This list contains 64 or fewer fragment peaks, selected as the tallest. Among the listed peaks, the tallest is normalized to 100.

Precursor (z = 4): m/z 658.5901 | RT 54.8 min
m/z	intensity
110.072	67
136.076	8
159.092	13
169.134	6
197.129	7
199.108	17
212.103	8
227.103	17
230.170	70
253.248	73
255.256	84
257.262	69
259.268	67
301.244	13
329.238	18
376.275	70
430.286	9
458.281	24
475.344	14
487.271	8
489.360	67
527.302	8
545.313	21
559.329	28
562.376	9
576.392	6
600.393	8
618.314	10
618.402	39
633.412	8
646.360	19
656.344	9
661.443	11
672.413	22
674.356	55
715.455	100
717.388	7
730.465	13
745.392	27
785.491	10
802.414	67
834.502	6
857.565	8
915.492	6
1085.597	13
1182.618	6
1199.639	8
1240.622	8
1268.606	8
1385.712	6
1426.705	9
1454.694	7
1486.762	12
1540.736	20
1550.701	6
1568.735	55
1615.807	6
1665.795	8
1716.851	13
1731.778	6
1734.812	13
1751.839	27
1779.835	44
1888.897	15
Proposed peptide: (+229.16)-VESEAGLTETWNPNHPELK(+229.16) plus a sodium ion in place of a proton (+21.982 Da), site not determined (90%)
Assigned peaks: 715.455 y_4, 230.170 whole tag, 376.275 y_1, 489.360 y_2, 802.414 b_6, 110.072 imm H, 674.356 b_4, 1568.735 b_12, 1779.835 b_14, 618.402 y_3, 1751.839 a_14, 745.392 b_5, 458.281 b_2, 545.313 b_3, 1540.736 a_12, 646.360 a_4, 329.238 b_1, 199.108 internal PE-28, 227.103 internal PE, 301.244 a_1, 1716.851 y_12, 159.092 imm W, 1426.705 a_11, 430.286 a_2, 656.344 b_4-18, 600.393 y_3-18, 1268.606 b_10, 212.103 internal NP, 1240.622 a_10, 1665.795 b_13, 527.302 b_3-18, 1454.694 b_11, 915.492 b_7, 1615.807 y_11, 834.502 y_5-18

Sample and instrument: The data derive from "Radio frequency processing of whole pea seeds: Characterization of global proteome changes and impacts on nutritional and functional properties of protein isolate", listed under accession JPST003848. The sample was taken from Lathyrus oleraceus subsp. oleraceus. The sample: material: seed protein isolate. Cleaved with trypsin. The instrument used was Q Exactive.